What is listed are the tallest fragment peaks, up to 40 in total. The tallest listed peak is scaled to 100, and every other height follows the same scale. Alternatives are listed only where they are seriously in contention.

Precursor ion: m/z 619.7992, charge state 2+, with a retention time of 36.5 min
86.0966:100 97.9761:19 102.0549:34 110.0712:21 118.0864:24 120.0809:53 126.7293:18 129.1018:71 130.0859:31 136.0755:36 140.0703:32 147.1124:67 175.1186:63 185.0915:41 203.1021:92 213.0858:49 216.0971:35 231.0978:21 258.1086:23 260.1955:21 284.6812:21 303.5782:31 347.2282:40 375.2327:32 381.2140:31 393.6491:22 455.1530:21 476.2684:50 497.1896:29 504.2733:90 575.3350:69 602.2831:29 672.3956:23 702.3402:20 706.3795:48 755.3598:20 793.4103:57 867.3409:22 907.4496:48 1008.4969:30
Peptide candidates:
- ETTNSMVESIK, 0.99
Chemical formula: C50H87N13O21S
Calculated mass: 1237.5860 Da
Precursor mass error: -1.8 ppm
Backbone bonds with an ion: 9 of 10
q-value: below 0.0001
Observed mass: 1237.584 Da
Residues the ladder does not order: E1-T2
Peak identities:
86.0966 100 imm. L/I
97.9761 19 unknown
102.0549 34 a1
110.0712 21 unknown
118.0864 24 unknown
120.0809 53 unknown
126.7293 18 unknown
129.1018 71 y1-H2O
130.0859 31 y1-NH3
136.0755 36 unknown
140.0703 32 unknown
147.1124 67 y1
175.1186 63 unknown
185.0915 41 unknown
203.1021 92 a2
213.0858 49 b2-H2O
216.0971 35 internal TN
231.0978 21 b2
258.1086 23 unknown
260.1955 21 y2
284.6812 21 unknown
303.5782 31 unknown
347.2282 40 y3
375.2327 32 unknown
381.2140 31 unknown
393.6491 22 unknown
455.1530 21 unknown
476.2684 50 y4
497.1896 29 unknown
504.2733 90 unknown
575.3350 69 y5
602.2831 29 unknown
672.3956 23 unknown
702.3402 20 unknown
706.3795 48 y6
755.3598 20 unknown
793.4103 57 y7
867.3409 22 unknown
907.4496 48 y8
1008.4969 30 y9

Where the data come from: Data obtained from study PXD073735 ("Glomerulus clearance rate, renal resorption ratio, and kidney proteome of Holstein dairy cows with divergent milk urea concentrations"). Species sampled: Bos taurus. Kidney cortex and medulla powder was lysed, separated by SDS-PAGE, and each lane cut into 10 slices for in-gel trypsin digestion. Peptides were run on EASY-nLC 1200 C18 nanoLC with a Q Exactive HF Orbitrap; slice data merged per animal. Conditions of this sample: strain: German Holstein; material: kidney cortex and medulla; medium: total mixed ration, 15% crude protein. Digestion of the proteins employed trypsin. MS used: Q Exactive HF.